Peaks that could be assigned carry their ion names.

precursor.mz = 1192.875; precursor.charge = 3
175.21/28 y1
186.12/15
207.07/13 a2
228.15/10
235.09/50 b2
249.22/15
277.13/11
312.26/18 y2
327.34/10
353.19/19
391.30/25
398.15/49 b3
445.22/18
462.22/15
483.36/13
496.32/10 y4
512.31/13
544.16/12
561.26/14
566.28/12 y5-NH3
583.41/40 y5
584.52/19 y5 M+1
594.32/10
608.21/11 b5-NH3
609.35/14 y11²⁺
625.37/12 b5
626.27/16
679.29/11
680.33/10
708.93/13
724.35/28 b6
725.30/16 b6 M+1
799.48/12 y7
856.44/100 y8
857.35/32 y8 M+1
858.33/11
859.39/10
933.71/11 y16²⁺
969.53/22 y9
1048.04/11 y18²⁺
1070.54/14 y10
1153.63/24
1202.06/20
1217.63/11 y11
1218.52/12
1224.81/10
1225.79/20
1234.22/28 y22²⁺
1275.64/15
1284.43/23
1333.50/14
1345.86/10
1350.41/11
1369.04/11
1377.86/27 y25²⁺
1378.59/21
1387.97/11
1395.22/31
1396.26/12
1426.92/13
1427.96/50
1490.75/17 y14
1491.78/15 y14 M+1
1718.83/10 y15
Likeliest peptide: YAYLNVVGMVGSIDNDFC[Nethylmaleimide]GTDM[Oxidation]TIGTDSALHR (near certain)
Mods: N-ethylmaleimide on C18 and oxidation on M22; Calculated mass: 3575.6007 Da; Share of listed intensity explained: 52%; Bond coverage: 19 of 31; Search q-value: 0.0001; Species: Homo sapiens

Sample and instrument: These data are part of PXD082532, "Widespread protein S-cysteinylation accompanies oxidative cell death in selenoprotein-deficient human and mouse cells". Species listed for the study: Homo sapiens and Mus musculus. Sample details: extract: in-gel tryptic digest. Digestion enzyme: trypsin. Instrument: Orbitrap Fusion Lumos; fragmentation: HCD. Low-resolution MS/MS; allow 0.5 m/z on fragment masses.